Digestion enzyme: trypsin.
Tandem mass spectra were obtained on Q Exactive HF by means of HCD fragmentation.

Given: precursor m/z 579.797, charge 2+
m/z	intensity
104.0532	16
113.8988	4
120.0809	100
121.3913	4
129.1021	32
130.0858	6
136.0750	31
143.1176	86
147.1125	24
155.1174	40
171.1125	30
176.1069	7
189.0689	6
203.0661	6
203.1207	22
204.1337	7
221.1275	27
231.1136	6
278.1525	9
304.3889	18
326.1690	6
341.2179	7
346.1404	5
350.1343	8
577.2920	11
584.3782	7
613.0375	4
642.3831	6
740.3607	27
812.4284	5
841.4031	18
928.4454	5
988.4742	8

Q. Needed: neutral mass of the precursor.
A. Evaluating 2 × (m/z − 1.00728) gives 1157.579 Da.

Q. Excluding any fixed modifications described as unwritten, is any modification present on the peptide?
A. No, there is none to report.

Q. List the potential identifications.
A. AVFTYGELMK - 0.99

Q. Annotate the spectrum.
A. 120.08 (immonium F); 143.12 (a(2)); 129.10 (y(1)-18); 136.08 (immonium Y); 171.11 (b(2)); 740.36 (y(6)); 147.11 (y(1)); 841.40 (y(7)); 104.05 (immonium M); 577.29 (y(5)); 278.15 (y(2)); 988.47 (y(8)); 350.13 (YGE internal); 130.09 (y(1)-17)

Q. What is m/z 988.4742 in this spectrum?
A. Ion y(8) is the peak at m/z 988.4742: the last 8 residues (FTYGELMK), charge 1+.